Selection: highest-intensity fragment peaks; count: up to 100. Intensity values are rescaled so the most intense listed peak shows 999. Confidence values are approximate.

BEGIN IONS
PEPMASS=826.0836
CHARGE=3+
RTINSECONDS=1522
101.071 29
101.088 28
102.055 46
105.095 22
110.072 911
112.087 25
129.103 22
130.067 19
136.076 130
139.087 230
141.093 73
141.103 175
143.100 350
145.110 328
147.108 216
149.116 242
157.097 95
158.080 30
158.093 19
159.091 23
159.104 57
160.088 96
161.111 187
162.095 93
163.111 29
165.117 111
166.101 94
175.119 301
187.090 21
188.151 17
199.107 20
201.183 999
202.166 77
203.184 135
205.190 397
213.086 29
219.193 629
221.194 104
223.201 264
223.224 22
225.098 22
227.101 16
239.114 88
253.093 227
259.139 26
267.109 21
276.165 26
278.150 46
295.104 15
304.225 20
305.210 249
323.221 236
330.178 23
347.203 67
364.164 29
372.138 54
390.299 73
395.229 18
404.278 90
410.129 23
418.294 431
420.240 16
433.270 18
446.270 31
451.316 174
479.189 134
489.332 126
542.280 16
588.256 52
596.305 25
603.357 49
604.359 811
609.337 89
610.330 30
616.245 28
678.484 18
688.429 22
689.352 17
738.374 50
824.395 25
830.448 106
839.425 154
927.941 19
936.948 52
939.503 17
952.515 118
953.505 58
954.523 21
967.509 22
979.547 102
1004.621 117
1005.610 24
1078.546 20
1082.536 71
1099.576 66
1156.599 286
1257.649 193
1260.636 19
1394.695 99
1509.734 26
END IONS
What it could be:
* [+304.2054]-IADPEHDHTGFLTEYVATR | 99%
Formula: C103[13C]7H166N29[15N]O35
Calculated mass: 2475.2337 Da
Mass error: -1.9 ppm
Intensity explained: 41%
Backbone bonds with an ion: 17 of 18
Neutral mass: 2475.229 Da
Stretches of unproven order: P4-E5
Fragment ions:
102.055  imm(E)
110.072  imm(H)
112.087  imm(R-NH3)
136.076  imm(Y)
158.093  y1-NH3
175.119  y1
259.139  y2-NH3
276.165  y2
305.210  whole tag
330.178  y3-NH3
347.203  y3
390.299  a1
418.294  b1
446.270  y4
479.189  internal DPEH
489.332  b2
604.359  b3
609.337  y5
616.245  internal PEHDH
738.374  y6
830.448  b5
839.425  y7
927.941  y16-H2O^2
936.948  y16^2
952.515  y8
967.509  b6
1082.536  b7
1099.576  y9
1156.599  y10
1257.649  y11
1394.695  y12
1509.734  y13

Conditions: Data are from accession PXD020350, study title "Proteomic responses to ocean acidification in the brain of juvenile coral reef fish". The sample was sourced from Acanthochromis polyacanthus. The proteins had been digested by trypsin. Tandem mass spectra were obtained on Q Exactive HF.